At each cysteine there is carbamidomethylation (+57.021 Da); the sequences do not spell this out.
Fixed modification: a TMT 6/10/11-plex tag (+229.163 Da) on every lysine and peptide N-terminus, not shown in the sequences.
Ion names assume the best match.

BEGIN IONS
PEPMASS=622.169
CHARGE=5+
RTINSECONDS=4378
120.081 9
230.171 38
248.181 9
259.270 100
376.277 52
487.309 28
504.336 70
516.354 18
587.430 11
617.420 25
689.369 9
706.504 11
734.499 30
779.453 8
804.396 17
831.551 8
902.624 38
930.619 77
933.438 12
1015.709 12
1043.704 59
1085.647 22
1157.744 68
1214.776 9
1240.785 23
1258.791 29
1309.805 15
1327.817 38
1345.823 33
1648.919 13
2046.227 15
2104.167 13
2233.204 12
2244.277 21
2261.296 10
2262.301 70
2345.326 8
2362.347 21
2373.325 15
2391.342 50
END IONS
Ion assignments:
ion	m/z
y1 +K	376.277
y2 +Q	504.336
y3 +I	617.420
y10	1648.919
y17	2373.325
b1 +K	587.430
b2 +F	734.499
b3 +P	831.551
b4 +V	930.619
b5 +L	1043.704
b6 +N	1157.744
b7 +T	1258.791
b8 +S	1345.823
b12	2046.227
b14 +TD	2262.301
b15 +E	2391.342
y2-NH3	487.309
b7-H2O	1240.785
b8-H2O	1327.817
b14-H2O	2244.277
a2	706.504
a4	902.624
a5	1015.709
internal-DDKT	689.369
F immonium	120.081
intact tag	230.171
Potential peptides:
- KFPVLNTSIDDKTDEVIQK, 99%
Mods: only the fixed ones | Cleavages seen: 15 of 18 | Measured neutral mass: 3105.809 Da

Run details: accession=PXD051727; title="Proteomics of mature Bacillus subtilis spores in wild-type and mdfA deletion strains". Sample species: Bacillus subtilis PY79. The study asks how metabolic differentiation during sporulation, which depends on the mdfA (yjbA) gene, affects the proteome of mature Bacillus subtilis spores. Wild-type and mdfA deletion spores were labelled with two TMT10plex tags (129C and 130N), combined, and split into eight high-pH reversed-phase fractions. Recorded for this sample: strain: PY79; material: mature spores; extract: high pH reversed-phase peptide fraction; fraction: 5. Protein digestion was performed with trypsin. Spectra from Orbitrap Fusion.